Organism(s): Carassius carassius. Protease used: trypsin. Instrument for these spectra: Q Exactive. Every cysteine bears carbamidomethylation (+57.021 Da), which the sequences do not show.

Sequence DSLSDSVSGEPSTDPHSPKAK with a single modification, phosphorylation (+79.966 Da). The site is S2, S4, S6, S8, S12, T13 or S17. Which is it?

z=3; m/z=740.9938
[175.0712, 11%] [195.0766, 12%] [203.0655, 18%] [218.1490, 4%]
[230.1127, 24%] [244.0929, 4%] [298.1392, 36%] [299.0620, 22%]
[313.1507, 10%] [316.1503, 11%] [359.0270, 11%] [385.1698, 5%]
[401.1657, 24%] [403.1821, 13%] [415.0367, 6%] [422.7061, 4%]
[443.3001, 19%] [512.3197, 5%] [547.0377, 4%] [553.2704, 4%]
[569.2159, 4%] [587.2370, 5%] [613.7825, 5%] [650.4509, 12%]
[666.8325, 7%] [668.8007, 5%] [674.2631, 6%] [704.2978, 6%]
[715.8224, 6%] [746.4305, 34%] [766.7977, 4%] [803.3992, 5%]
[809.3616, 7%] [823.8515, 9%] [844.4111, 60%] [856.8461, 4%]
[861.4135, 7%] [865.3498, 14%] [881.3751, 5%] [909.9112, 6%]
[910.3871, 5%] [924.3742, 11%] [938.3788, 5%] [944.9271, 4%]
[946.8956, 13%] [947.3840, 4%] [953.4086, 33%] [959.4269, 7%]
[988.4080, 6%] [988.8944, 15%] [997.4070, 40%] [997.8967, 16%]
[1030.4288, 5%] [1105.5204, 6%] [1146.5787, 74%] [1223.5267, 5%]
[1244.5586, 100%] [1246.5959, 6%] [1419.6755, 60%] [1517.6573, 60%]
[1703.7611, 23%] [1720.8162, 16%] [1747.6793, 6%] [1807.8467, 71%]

y7++ at 422.7061, y7+ at 844.4111 and y8+ at 959.4269: consistent with S17, not with T13. S17 fits y7++ at 422.7061, y7+ at 844.4111 and y8+ at 959.4269; the alternative, S12, fails to. Ion evidence (y7+ at 844.4111, y8+ at 959.4269 and y11+ at 1244.5586) fits S17, not S8. The site turns out to be S17: DSLSDSVSGEPSTDPHS(+79.97)PKAK.

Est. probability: 99%
Peak annotations: 1244.5586 y11+ | 1146.5787 y11-H3PO4+ | 1807.8467 y18-H3PO4+ | 1517.6573 y14+ | 844.4111 y7+ | 1419.6755 y14-H3PO4+ | 298.1392 b3-H2O+ | 746.4305 y7-H3PO4+ | 953.4086 y18++ | 401.1657 internal-PSTD | 1703.7611 y16+ | 443.3001 y4+ | 203.0655 b2+ | 1720.8162 y17-H3PO4+ | 403.1821 b4+ | 175.0712 a2+ | 316.1503 b3+ | 959.4269 y8+ | 666.8325 y13-H3PO4++ | 704.2978 b7+ | 715.8224 y13++ | 909.9112 y17++ | 938.3788 b18++ | 385.1698 b4-H2O+ | 803.3992 y16-H3PO4++ | 512.3197 y5-H3PO4+ | 587.2370 b6-H2O+ | 613.7825 y11-H2O++ | 422.7061 y7++ | 218.1490 y2+